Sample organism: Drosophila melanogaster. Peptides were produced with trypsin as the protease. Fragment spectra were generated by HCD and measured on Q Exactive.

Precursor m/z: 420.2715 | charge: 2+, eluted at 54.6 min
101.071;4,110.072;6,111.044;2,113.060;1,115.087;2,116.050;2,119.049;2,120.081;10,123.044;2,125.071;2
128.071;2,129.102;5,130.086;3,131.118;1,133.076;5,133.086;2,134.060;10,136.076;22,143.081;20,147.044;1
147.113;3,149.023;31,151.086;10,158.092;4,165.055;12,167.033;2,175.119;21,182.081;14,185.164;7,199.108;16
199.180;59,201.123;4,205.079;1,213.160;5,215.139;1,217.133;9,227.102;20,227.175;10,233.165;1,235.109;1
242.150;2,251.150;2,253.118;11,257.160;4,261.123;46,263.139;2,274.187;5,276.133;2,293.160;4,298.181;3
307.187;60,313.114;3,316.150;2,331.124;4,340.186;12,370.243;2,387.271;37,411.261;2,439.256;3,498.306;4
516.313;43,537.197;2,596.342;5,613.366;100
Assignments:
* 175.119 = y1+ +R
* 274.187 = y2+ +V
* 387.271 = y3+ +I
* 516.313 = y4+ +E
* 613.366 = y5+ +P
* 307.187 = y5++
* 227.175 = b2+ +IL
* 158.092 = y1-NH3+
* 257.160 = y2-NH3+
* 370.243 = y3-NH3+
* 498.306 = y4-H2O+
* 596.342 = y5-NH3+
* 298.181 = y5-H2O++
* 199.180 = a2+
* 411.261 = p-H2O++
* 185.164 = internal-IV-CO
* 199.108 = internal-PE-CO
* 213.160 = internal-IV
* 227.102 = internal-PE
* 340.186 = internal-LPE
* 439.256 = internal-PEIV
Candidate: ILPEIVR
ID confidence: about even, 50%
Other possibilities: LLPELVR (about even, 50%)
The I/L forms fit the peaks equally well.
Measured neutral mass: 838.528 Da